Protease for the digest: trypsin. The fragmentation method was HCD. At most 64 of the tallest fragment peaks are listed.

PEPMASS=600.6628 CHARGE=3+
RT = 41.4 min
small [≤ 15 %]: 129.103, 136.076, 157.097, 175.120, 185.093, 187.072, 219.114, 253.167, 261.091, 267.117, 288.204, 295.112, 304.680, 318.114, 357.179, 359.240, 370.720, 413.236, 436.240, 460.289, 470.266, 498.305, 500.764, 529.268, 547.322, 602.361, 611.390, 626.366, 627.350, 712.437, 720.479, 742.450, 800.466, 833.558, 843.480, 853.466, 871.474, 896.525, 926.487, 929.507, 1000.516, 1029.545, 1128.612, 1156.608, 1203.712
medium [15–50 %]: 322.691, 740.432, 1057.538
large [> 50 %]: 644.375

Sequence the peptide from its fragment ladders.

A precursor at m/z 600.6628 with charge 3+ means a neutral mass of 1798.967 Da.

Starting from water plus a proton (19.018), the y series reads from the C-terminus:
y1 175.120: +156.102 = R
y2 288.204: +113.084 = L/I
y3 359.240: +71.036 = A
y4 460.289: +101.049 = T
y5 547.322: +87.033 = S
y6 644.375: +97.053 = P
y 800.466: +156.091 = a mass that would fit R, or G + V
y 929.507: +129.041 = E
Final y -> MH+: 870.47 = an unresolved gap

In the b series, reading runs from the N-terminus and begins at a proton (1.007):
b 498.305: +497.298 = an unresolved gap
b 611.390: +113.085 = L/I
b 740.432: +129.042 = E
b 871.474: +131.042 = M
b 1000.516: +129.042 = E
b 1057.538: +57.022 = G
b 1156.608: +99.070 = V

From these steps alone: (497.298 Da)LEMEGVPSTALR. Each L may be isoleucine.

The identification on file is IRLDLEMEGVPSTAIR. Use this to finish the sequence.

IRLD weighs 497.296, for the gap of 497.298.
Whole peptide: calculated 1798.961 Da, measured 1798.967.

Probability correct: 99%
Fragment assignments:
  129.103 internal GV-CO
  157.097 internal GV
  175.120 y1
  185.093 internal PS
  187.072 internal EG
  253.167 b2-NH3
  261.091 internal EM
  288.204 y2
  318.114 internal MEG
  322.691 y6++
  357.179 internal PSTA
  359.240 y3
  370.720 b6++
  436.240 b7++
  460.289 y4
  470.266 internal PSTAI
  498.305 b4
  500.764 b8++
  529.268 b9++
  547.322 y5
  611.390 b5
  626.366 y6-H2O
  627.350 y6-NH3
  644.375 y6
  712.437 a6
  740.432 b6
  800.466 y8
  843.480 a7
  853.466 b7-H2O
  871.474 b7
  929.507 y9
  1000.516 b8
  1029.545 a9
  1057.538 b9
  1128.612 a10
  1156.608 b10